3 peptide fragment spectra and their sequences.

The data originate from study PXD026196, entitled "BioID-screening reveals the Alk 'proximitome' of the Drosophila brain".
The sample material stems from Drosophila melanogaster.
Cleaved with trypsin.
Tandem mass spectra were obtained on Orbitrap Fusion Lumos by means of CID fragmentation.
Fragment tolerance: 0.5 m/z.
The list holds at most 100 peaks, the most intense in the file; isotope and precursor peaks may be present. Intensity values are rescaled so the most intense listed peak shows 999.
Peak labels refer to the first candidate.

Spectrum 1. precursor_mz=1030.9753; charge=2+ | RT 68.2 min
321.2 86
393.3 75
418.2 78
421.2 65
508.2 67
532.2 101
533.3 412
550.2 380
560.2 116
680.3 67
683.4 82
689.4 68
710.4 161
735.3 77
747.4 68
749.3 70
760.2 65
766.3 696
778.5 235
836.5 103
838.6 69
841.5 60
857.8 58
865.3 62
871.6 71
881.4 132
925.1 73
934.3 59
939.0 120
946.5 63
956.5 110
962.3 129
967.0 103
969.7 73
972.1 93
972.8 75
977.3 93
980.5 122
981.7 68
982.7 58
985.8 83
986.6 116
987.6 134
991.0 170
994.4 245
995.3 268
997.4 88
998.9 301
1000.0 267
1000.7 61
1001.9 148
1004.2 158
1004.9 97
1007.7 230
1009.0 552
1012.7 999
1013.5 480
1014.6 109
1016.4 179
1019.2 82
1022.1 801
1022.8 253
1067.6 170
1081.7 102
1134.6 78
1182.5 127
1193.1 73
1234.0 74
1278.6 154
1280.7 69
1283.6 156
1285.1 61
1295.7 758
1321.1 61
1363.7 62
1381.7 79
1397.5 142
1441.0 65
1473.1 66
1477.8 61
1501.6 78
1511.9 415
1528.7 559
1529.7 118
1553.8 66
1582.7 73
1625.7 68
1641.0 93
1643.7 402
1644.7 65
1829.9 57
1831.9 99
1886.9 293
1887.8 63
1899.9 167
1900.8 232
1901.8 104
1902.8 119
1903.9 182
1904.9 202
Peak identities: {"421.2": "y3", "550.2": "y4", "766.3": "y6", "881.4": "y7", "994.4": "y8", "1182.5": "y10", "1283.6": "y11", "1397.5": "y12", "1528.7": "y13", "1643.7": "y14", "418.2": "b1", "533.3": "b2", "778.5": "b4", "980.5": "b6", "1067.6": "b7", "1295.7": "b9", "1511.9": "b11", "1886.9": "b14", "749.3": "y6-NH3", "1625.7": "y14-H2O", "1278.6": "b9-NH3", "532.2": "y4-H2O or y9-H2O^2", "1022.1": "prec-H2O^2", "1529.7": "y13 isotope", "1644.7": "y14 isotope", "1887.8": "b14 isotope"}
What it could be:
1. (+304.21)-LDMNTTSLDTDEMDR | very strong
Precursor mass error: -0.1 ppm; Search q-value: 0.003; Protein match: Caper, isoform A (Caper, Q9VM49); Position in protein: 415-429; Protein's organism: Drosophila melanogaster

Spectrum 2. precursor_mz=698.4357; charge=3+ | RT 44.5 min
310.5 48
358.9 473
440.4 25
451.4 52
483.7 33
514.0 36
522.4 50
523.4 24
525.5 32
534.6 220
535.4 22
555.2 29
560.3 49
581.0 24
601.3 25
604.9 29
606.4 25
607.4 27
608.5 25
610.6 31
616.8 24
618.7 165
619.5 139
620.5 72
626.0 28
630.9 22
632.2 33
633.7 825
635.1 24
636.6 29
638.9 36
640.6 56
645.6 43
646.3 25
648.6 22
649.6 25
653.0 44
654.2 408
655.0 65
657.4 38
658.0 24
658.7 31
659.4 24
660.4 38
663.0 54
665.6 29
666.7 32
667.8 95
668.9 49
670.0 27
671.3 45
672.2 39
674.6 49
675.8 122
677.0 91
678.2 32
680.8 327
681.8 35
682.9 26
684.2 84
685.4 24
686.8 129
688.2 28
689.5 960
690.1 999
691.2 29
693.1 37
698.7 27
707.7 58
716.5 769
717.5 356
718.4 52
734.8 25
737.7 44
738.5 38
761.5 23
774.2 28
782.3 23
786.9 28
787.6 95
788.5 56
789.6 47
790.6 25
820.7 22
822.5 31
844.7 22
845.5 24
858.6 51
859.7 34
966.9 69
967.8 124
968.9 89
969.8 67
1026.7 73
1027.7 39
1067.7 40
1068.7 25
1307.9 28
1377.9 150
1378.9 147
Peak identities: {"451.4": "y1", "522.4": "y2", "619.5": "y3", "716.5": "y4", "358.9": "y4^2", "787.6": "y5", "858.6": "y6", "1026.7": "y8", "514.0": "y8^2", "1067.7": "b5", "534.6": "b5^2", "618.7": "b7^2", "654.2": "b8^2", "1377.9": "b9", "689.5": "b9^2", "620.5": "y3 isotope", "717.5": "y4 isotope", "788.5": "y5 isotope", "859.7": "y6 isotope", "1027.7": "y8 isotope", "1068.7": "b5 isotope", "1378.9": "b9 isotope"}
What it could be:
1. (+304.21)-K(+304.21)AASTPAAAPPAK(+304.21) | very strong
Precursor mass error: +1.3 ppm; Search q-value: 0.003; Protein match: Large ribosomal subunit protein eL22 (RpL22, P50887); Position in protein: 119-131; Protein's organism: Drosophila melanogaster

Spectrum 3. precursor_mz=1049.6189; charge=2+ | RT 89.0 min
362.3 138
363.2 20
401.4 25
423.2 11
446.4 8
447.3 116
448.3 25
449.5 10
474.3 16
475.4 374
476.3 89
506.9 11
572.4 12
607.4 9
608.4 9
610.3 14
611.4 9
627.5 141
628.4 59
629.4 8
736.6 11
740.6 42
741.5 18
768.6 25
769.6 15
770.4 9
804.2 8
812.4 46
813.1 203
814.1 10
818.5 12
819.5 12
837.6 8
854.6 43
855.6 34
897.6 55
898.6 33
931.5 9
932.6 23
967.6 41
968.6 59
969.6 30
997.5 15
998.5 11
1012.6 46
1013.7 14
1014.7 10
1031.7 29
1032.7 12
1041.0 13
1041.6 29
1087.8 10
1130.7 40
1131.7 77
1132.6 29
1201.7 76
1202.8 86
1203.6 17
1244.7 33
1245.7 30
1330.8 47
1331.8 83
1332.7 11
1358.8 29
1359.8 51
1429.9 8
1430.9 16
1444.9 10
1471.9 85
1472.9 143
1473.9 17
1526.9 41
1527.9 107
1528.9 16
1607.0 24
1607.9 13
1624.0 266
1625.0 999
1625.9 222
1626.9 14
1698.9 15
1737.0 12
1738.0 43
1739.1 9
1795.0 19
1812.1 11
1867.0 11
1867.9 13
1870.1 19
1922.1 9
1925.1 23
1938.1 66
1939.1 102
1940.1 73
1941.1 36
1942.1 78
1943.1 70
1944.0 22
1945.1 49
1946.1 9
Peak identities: {"401.4": "y3", "627.5": "y5", "854.6": "y7", "967.6": "y8", "1130.7": "y9", "1201.7": "y10", "1526.9": "y13", "1624.0": "y14", "812.4": "y14^2", "362.3": "b1", "475.4": "b2", "768.6": "b5", "897.6": "b6", "968.6": "b7", "1131.7": "b8", "1244.7": "b9", "1358.8": "b10", "1471.9": "b11", "1607.0": "y14-NH3", "447.3": "a2", "363.2": "b1 isotope", "476.3": "b2 isotope", "628.4": "y5 isotope", "769.6": "b5 isotope", "898.6": "b6 isotope", "969.6": "b7 isotope", "1132.6": "b8 isotope", "1245.7": "b9 isotope", "1607.9": "y14-NH3 isotope"}
What it could be:
1. (+304.21)-GLPPVEAYLNIPELIR | very strong
Precursor mass error: +3.5 ppm; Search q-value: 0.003; Protein match: Pyruvate carboxylase (Pcb, Q0E9E2); Position in protein: 91-106; Protein's organism: Drosophila melanogaster